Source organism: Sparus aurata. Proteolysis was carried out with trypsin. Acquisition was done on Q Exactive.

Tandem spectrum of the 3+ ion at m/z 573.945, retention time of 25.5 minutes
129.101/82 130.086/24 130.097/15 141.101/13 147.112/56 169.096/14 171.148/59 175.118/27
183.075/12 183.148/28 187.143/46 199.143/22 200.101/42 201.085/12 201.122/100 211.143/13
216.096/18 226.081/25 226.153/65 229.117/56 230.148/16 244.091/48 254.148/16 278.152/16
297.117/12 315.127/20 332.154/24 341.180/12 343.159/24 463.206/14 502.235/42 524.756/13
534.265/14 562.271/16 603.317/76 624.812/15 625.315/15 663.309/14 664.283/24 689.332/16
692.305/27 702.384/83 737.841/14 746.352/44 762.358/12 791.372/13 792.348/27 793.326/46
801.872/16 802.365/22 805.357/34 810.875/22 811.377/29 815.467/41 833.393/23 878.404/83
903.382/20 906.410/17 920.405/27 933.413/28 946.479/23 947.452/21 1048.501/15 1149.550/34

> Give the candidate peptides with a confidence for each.
* VENEVTKQEEQQMK [almost certain, 99%]

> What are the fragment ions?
{"147.112": "y1", "278.152": "y2", "534.265": "y4", "663.309": "y5", "332.154": "y5++", "792.348": "y6", "920.405": "y7", "1048.501": "y8", "524.756": "y8++", "1149.550": "y9", "624.812": "y10++", "689.332": "y11++", "746.352": "y12++", "810.875": "y13++", "229.117": "b2", "343.159": "b3", "129.101": "y1-H2O", "130.086": "y1-NH3", "903.382": "y7-NH3", "737.841": "y12-NH3++", "801.872": "y13-H2O++", "802.365": "y13-NH3++", "201.122": "a2", "625.315": "y10++ iso1", "811.377": "y13++ iso1"}

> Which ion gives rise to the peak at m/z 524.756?
m/z: 524.756 | Ion: y8++ | Description: the last 8 residues (KQEEQQMK), charge 2+

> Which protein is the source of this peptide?
Crystallin beta-gamma domain containing 1a (crybg1a, A0A671W128), residues 370 to 383.

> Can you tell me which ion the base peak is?
For m/z 201.122, the assignment is a2: the first 2 residues (VE), charge 1+, minus CO.

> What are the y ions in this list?
y1, y2, y4, y5, y6, y7, y8, y9, y10, y11, y12 and y13.